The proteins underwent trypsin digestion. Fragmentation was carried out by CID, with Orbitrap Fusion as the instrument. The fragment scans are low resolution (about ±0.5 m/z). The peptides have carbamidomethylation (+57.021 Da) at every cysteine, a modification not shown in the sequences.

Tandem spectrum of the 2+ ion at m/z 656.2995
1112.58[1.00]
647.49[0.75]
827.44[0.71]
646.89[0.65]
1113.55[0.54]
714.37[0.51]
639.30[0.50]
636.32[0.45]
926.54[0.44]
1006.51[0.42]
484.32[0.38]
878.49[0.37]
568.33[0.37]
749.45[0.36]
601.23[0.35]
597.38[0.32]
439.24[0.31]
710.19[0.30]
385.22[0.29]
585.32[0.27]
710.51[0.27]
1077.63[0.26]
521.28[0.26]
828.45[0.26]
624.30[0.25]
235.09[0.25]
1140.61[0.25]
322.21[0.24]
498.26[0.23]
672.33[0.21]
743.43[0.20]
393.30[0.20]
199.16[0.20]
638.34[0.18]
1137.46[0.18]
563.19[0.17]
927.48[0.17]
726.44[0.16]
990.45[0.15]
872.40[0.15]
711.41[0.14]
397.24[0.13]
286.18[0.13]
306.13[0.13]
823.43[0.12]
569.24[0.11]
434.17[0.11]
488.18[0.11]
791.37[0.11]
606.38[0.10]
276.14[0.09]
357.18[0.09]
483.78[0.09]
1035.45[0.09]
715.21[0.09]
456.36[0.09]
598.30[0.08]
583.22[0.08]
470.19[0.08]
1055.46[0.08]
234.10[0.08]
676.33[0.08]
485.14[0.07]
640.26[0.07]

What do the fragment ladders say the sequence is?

Given a precursor m/z of 656.2995 and a charge of 2+, the neutral mass equals 1310.584 Da.

y series, read from the C-terminus, beginning at water plus a proton (19.018):
y2 322.21: +303.19 = a gap consistent with F + R, or M(+15.99) + R
y3 393.30: +71.09 = A
y4 521.28: +127.98 = K/Q
y5 636.32: +115.04 = D
y6 749.45: +113.13 = L/I
y7 878.49: +129.04 = E
y8 1006.51: +128.02 = K/Q
y9 1077.63: +71.12 = A
Whole peptide (MH+) minus the last y ion: 233.96 = a gap consistent with A + Y, or F + S, or H + P, or M(+15.99) + S

b-ion series, N-terminus onward, starting at 1.007 (a proton):
b2 235.09: +234.08 = a gap consistent with A + Y, or F + S, or H + P, or M(+15.99) + S
b3 306.13: +71.04 = A
b4 434.17: +128.04 = K/Q
b5 563.19: +129.02 = E
b6 676.33: +113.14 = L/I
b7 791.37: +115.04 = D
b9 990.45: +199.08 = a gap consistent with A + K/Q
b10 1137.46: +147.01 = F
What is left from the last b ion to MH+ less water: 156.12 = R

The steps fix [gap 234.08]A(K/Q)ELD(K/Q)AFR, where a mass stands for residues that they leave open. Read L as L or I.

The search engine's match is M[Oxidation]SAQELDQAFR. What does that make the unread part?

234.08 = M[Oxidation]S (calculated 234.067)
The whole peptide comes to 1310.593 Da, against 1310.584 measured.

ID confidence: 0.99
Labelled peaks: 322.21 (y2); 393.30 (y3); 521.28 (y4); 636.32 (y5); 749.45 (y6); 878.49 (y7); 1006.51 (y8); 1077.63 (y9); 235.09 (b2); 306.13 (b3); 434.17 (b4); 563.19 (b5); 676.33 (b6); 791.37 (b7); 990.45 (b9); 1137.46 (b10); 647.49 (parent-H2O^2+)